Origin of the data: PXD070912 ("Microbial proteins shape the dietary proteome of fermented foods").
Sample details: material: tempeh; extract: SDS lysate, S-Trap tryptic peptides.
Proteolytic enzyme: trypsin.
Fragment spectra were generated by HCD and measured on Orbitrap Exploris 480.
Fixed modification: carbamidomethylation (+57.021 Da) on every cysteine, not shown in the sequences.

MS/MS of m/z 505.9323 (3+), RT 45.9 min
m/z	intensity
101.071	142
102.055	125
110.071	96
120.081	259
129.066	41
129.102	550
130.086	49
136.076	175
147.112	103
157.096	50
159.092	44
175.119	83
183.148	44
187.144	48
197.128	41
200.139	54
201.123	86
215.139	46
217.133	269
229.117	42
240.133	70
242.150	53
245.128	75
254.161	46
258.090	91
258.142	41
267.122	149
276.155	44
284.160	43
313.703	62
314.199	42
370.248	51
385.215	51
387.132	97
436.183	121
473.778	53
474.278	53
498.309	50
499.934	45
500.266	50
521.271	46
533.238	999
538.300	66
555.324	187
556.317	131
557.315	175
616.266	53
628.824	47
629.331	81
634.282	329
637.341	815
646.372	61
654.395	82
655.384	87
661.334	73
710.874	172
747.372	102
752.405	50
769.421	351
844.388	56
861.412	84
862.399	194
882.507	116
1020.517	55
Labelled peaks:
533.238  y4
129.102  y1-H2O
769.421  b7
634.282  y5
120.081  b2-H2O++
862.399  y7
555.324  b5
267.122  y4++
101.071  imm Q
102.055  imm E
436.183  y3
882.507  b8
147.112  y1
747.372  y6
387.132  PCE internal
258.090  PC internal
201.123  N(+0.98)L-CO internal
654.395  b6
240.133  b2-NH3
538.300  b5-NH3
844.388  y7-H2O
242.150  QL internal
616.266  y5-H2O
385.215  b7++
370.248  b3
500.266  parent-NH3+++
157.096  GV internal
752.405  b7-NH3
498.309  b4
130.086  y1-NH3
187.144  LT-CO internal
215.139  LT internal
499.934  parent-H2O+++
276.155  y2
229.117  N(+0.98)L internal
197.128  LT-H2O internal
258.142  y2-H2O
Suggested sequence: KQLQGVN(+0.98)LTPCEK, 98%
Chemical formula: C64H110N18O22S | Monoisotopic mass: 1514.7763 Da | Precursor neutral mass: 1514.775 Da | Stretches of unproven order: K1-L3